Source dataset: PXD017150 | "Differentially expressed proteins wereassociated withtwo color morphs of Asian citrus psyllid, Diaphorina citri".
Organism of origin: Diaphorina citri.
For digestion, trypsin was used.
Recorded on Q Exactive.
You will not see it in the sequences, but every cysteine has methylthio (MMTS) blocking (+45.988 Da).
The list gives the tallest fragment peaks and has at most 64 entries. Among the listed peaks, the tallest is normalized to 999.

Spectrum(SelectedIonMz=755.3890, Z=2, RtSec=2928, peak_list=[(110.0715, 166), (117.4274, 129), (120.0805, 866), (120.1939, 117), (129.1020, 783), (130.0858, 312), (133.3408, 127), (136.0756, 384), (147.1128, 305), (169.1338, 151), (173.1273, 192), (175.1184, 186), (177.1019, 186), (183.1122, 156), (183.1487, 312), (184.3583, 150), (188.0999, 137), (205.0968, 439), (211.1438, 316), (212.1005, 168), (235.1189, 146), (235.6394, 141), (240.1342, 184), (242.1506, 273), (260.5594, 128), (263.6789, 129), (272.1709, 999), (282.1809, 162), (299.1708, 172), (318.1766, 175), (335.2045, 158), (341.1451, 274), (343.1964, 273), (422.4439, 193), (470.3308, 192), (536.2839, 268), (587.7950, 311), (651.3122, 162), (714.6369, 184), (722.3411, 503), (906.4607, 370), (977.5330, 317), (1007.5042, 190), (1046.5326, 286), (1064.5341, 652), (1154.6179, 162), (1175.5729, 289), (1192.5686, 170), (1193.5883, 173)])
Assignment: FGIQGTALADNFQK, probability 0.99
Molecular formula: C68H104N18O21
Calculated mass: 1508.7623 Da
Bonds covered: 9 of 13
Taxon: Diaphorina citri
Neutral mass: 1508.763 Da
Residues whose order the peaks leave open: F1-G2, A7-L8, N11-Q13
Peaks accounted for: y1 (147.1128); y4 (536.2839); y5 (651.3122); y6 (722.3411); y8 (906.4607); y9 (1007.5042); y10 (1064.5341); b2 (205.0968); b3 (318.1766); y1-H2O (129.1020); y1-NH3 (130.0858); y10-H2O (1046.5326); y11-NH3 (1175.5729); y11-H2O++ (587.7950); a2 (177.1019); int IQ (242.1506); int GIQ (299.1708); int GTAL (343.1964); imm F (120.0805)